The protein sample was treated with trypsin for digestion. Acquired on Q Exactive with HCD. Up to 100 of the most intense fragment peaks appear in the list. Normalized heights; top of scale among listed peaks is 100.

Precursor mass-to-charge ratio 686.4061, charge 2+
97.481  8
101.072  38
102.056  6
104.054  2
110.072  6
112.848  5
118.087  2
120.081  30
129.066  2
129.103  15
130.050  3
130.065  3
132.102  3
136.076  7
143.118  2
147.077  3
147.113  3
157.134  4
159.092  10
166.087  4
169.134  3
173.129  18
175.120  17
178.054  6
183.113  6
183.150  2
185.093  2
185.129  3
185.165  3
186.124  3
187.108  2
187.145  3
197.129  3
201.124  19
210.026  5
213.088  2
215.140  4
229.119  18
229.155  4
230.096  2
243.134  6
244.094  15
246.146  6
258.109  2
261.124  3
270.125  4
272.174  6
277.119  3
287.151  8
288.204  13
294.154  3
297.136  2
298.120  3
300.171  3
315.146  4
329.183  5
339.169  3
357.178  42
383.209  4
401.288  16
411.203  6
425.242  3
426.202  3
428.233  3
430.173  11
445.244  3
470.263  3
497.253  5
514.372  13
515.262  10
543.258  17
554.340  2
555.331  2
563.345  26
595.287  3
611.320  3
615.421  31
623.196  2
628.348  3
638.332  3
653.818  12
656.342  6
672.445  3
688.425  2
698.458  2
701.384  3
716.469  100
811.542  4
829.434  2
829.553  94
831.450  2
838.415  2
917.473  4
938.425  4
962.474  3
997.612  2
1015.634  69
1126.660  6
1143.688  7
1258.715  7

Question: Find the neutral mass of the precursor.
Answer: Applying (m/z − 1.00728) × 2 yields 1370.798 Da.

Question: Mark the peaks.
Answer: 175.120 = y1 | 288.204 = y2 | 401.288 = y3 | 514.372 = y4 | 615.421 = y5 | 716.469 = y6 | 829.553 = y7 | 1015.634 = y8 | 1143.688 = y9 | 1258.715 = y10 | 229.119 = b2 | 357.178 = b3 | 543.258 = b4 | 656.342 = b5 | 698.458 = y6-H2O | 811.542 = y7-H2O | 1126.660 = y9-NH3 | 563.345 = y9-H2O 2+ | 339.169 = b3-H2O | 638.332 = b5-H2O | 201.124 = a2 | 329.183 = a3 | 515.262 = a4 | 628.348 = a5 | 187.145 = LT-CO internal | 197.129 = LT-H2O internal | 215.140 = LT internal | 244.094 = DQ internal | 272.174 = WL-CO internal | 287.151 = QW-CO internal | 300.171 = WL internal | 315.146 = QW internal | 428.233 = QWL internal | 430.173 = DQW internal | 101.072 = Imm-Q | 159.092 = Imm-W

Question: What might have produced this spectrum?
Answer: IDQWLTTILLR
Match probability: 0.99
Other possibilities: nothing close

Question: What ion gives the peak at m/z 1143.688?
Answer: That's y9 at m/z 1143.688, in other words the last 9 residues (QWLTTILLR), charge 1+.

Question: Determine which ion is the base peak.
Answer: The peak at m/z 716.469 comes from y6, that is, the last 6 residues (TTILLR), charge 1+.